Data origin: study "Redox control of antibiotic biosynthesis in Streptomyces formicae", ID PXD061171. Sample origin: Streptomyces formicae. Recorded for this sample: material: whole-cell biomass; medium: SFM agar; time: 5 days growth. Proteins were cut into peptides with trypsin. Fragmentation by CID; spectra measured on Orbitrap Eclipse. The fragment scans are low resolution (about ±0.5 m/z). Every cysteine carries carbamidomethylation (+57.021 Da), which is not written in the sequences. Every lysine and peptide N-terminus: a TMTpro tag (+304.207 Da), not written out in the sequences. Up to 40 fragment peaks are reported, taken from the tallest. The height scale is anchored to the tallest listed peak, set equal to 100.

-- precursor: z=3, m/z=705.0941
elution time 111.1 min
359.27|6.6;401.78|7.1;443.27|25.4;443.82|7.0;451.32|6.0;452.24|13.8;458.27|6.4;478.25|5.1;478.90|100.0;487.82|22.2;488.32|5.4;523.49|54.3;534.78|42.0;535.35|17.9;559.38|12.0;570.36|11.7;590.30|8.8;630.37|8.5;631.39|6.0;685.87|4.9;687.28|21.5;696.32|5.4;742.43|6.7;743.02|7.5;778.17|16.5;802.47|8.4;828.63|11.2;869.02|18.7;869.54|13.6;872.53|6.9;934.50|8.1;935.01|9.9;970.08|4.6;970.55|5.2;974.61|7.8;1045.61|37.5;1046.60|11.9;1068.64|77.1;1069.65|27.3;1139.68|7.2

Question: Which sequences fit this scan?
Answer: VWLVTAAPVEIATVIAR
Confidence in the match: 99%

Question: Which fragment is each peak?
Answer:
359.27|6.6 [y3];401.78|7.1 [b4^2+];443.27|25.4 [unknown];443.82|7.0 [unknown];451.32|6.0 [unknown];452.24|13.8 [b5^2+];458.27|6.4 [y4];478.25|5.1 [unknown];478.90|100.0 [unknown];487.82|22.2 [b6^2+];488.32|5.4 [unknown];523.49|54.3 [b7^2+];534.78|42.0 [y10^2+];535.35|17.9 [unknown];559.38|12.0 [y5];570.36|11.7 [y11^2+];590.30|8.8 [b2];630.37|8.5 [y6];631.39|6.0 [unknown];685.87|4.9 [b10^2+];687.28|21.5 [unknown];696.32|5.4 [unknown];742.43|6.7 [b11^2+];743.02|7.5 [unknown];778.17|16.5 [b12^2+];802.47|8.4 [b4];828.63|11.2 [b13^2+];869.02|18.7 [b14-H2O^2+];869.54|13.6 [unknown];872.53|6.9 [y8];934.50|8.1 [unknown];935.01|9.9 [b15^2+];970.08|4.6 [unknown];970.55|5.2 [b16^2+];974.61|7.8 [b6];1045.61|37.5 [b7];1046.60|11.9 [b7 M+1];1068.64|77.1 [y10];1069.65|27.3 [y10 M+1];1139.68|7.2 [y11]

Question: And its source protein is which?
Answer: Phosphoserine phosphatase (KY5_4537c, A0A291QDM8), residues 175 to 191.

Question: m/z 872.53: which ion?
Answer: m/z 872.53 is identified as y8, representing the last 8 residues (EIATVIAR), charge 1+.

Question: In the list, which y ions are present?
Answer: y3, y4, y5, y6, y8, y10 and y11.